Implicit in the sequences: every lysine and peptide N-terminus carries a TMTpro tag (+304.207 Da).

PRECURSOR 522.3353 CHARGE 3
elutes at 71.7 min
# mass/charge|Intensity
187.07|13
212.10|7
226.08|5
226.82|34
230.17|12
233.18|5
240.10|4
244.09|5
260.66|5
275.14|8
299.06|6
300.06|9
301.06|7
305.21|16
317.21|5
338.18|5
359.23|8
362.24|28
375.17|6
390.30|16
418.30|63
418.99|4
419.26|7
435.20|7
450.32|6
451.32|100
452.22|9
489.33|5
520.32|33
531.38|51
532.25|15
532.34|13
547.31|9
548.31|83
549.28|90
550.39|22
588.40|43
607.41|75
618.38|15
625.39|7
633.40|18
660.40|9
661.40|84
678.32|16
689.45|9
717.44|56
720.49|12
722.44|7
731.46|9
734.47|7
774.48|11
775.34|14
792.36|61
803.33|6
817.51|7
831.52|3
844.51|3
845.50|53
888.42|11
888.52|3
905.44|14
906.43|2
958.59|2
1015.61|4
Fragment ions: 451.32 y1, 550.39 y2, 607.41 y3, 720.49 y4, 418.30 b1, 531.38 b2, 588.40 b3, 717.44 b4, 845.50 b5, 958.59 b6, 1015.61 b7, 831.52 y5-NH3, 390.30 a1, 689.45 a4, 817.51 a5, 305.21 tag ion
ID: IIGEQLGVK
Probability correct: 0.99
Modifications: only the fixed ones | Monoisotopic mass: 1563.9845 Da | Mass error: -0.3 ppm | Intensity explained: 41% | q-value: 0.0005 | Observed mass: 1563.984 Da
Probably mixed in: GWLLNEPNYR [z=3] - 338.18 y2, 452.22 y3, 548.31 b2, 549.28 y4, 661.40 b3, 678.32 y5, 774.48 b4, 792.36 y6, 888.52 b5, 905.44 y7

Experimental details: Protein digestion was performed with trypsin. Source instrument: Orbitrap Fusion Lumos.